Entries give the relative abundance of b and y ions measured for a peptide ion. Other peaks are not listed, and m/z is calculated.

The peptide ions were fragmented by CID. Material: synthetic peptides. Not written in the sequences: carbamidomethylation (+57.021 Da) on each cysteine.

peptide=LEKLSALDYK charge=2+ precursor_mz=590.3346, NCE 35
[243.134] 7 = b2 | [286.176] 1 = b5(2+) | [305.166] 1 = y5(2+) | [310.176] 87 = y2 | [348.682] 1 = y6(2+) | [371.229] 7 = b3 |
[405.224] 1 = y7(2+) | [425.203] 7 = y3 | [435.750] 1 = b8(2+) | [469.271] 54 = y8(2+) | [484.313] 26 = b4 | [517.282] 1 = b9(2+) |
[533.793] 7 = y9(2+) | [538.287] 5 = y4 | [571.345] 6 = b5 | [609.324] 10 = y5 | [642.382] 5 = b6 | [696.356] 55 = y6 |
[755.466] 8 = b7 | [809.440] 58 = y7 | [870.493] 100 = b8 | [937.535] 28 = y8 | [1033.556] 7 = b9 | [1066.578] 2 = y9

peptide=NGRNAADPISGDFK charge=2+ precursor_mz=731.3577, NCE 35
[294.181] 15 = y2 | [328.173] 1 = b3 | [350.162] 1 = b7(2+) | [382.203] 1 = y7(2+) | [398.688] 1 = b8(2+) | [409.208] 1 = y3 |
[439.716] 1 = y8(2+) | [442.216] 1 = b4 | [455.230] 1 = b9(2+) | [466.230] 3 = y4 | [475.235] 1 = y9(2+) | [498.746] 1 = b10(2+) |
[513.253] 1 = b5 | [527.257] 1 = b11(2+) | [553.262] 9 = y5 | [584.290] 5 = b6 | [658.305] 2 = b13(2+) | [666.346] 2 = y6 |
[674.336] 3 = y13(2+) | [699.317] 100 = b7 | [763.398] 76 = y7 | [796.370] 1 = b8 | [878.425] 3 = y8 | [909.454] 8 = b9 |
[949.463] 2 = y9 | [996.486] 2 = b10 | [1020.500] 1 = y10 | [1053.507] 1 = b11 | [1134.543] 2 = y11 | [1168.534] 30 = b12 |
[1290.644] 1 = y12 | [1315.603] 5 = b13 | [1347.665] 1 = y13

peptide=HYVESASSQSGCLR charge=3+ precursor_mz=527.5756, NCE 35
[144.605] 1 = y2(2+) | [175.119] 7 = y1 | [253.131] 1 = y4(2+) | [265.124] 1 = b4(2+) | [288.203] 7 = y2 | [296.647] 8 = y5(2+) |
[301.130] 5 = b2 | [344.158] 8 = b6(2+) | [360.677] 10 = y6(2+) | [387.674] 25 = b7(2+) | [400.198] 4 = b3 | [404.193] 13 = y7(2+) |
[431.190] 11 = b8(2+) | [447.709] 5 = y8(2+) | [448.234] 24 = y3 | [483.227] 8 = y9(2+) | [495.220] 36 = b9(2+) | [505.255] 100 = y4 |
[538.736] 50 = b10(2+) | [567.247] 6 = b11(2+) | [592.287] 76 = y5 | [616.273] 6 = b5 | [640.799] 8 = y12(2+) | [647.262] 9 = b12(2+) |
[687.310] 25 = b6 | [703.804] 16 = b13(2+) | [720.346] 19 = y6 | [722.330] 2 = y13(2+) | [774.342] 24 = b7 | [807.378] 7 = y7 |
[861.374] 8 = b8 | [894.410] 1 = y8 | [965.447] 1 = y9 | [989.432] 1 = b9 | [1133.486] 1 = b11

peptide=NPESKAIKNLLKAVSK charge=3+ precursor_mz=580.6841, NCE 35
[212.103] 5 = b2 | [234.145] 7 = y2 | [266.676] 1 = y5(2+) | [314.158] 2 = b6(2+) | [323.218] 11 = y6(2+) | [333.213] 2 = y3 |
[341.146] 8 = b3 | [370.701] 3 = b7(2+) | [379.760] 2 = y7(2+) | [404.250] 17 = y4 | [428.178] 9 = b4 | [434.748] 14 = b8(2+) |
[436.782] 39 = y8(2+) | [500.829] 30 = y9(2+) | [532.345] 44 = y5 | [548.311] 30 = b10(2+) | [556.273] 22 = b5 | [557.371] 23 = y10(2+) |
[592.890] 27 = y11(2+) | [604.854] 7 = b11(2+) | [627.310] 20 = b6 | [645.429] 41 = y6 | [656.937] 15 = y12(2+) | [700.453] 100 = y13(2+) |
[740.394] 34 = b7 | [753.954] 30 = b14(2+) | [758.513] 20 = y7 | [764.975] 64 = y14(2+) | [797.470] 43 = b15(2+) | [813.501] 34 = y15(2+) |
[868.489] 10 = b8 | [872.556] 24 = y8 | [982.532] 1 = b9 | [1000.651] 1 = y9 | [1095.616] 1 = b10 | [1208.700] 1 = b11

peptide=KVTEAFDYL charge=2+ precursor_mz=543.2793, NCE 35
[228.171] 4 = b2 | [265.153] 1 = b5(2+) | [295.165] 37 = y2 | [329.218] 9 = b3 | [338.687] 1 = b6(2+) | [396.200] 4 = b7(2+) |
[410.192] 34 = y3 | [458.261] 19 = b4 | [477.732] 53 = b8(2+) | [529.298] 35 = b5 | [557.261] 19 = y4 | [628.298] 13 = y5 |
[676.366] 84 = b6 | [757.340] 8 = y6 | [791.393] 74 = b7 | [858.388] 7 = y7 | [954.457] 100 = b8 | [957.456] 1 = y8

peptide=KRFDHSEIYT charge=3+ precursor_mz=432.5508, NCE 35
[120.066] 1 = y1 | [143.105] 1 = b2(2+) | [274.153] 5 = b4(2+) | [283.129] 3 = y2 | [285.203] 1 = b2 | [342.682] 4 = b5(2+) |
[375.177] 1 = y6(2+) | [386.198] 1 = b6(2+) | [432.690] 1 = y7(2+) | [450.720] 4 = b7(2+) | [506.225] 1 = y8(2+) | [507.262] 25 = b8(2+) |
[525.255] 1 = y4 | [547.299] 3 = b4 | [584.275] 1 = y9(2+) | [588.793] 100 = b9(2+) | [612.288] 1 = y5 | [684.358] 1 = b5 |
[749.346] 1 = y6 | [771.390] 1 = b6 | [900.432] 1 = b7 | [1013.516] 1 = b8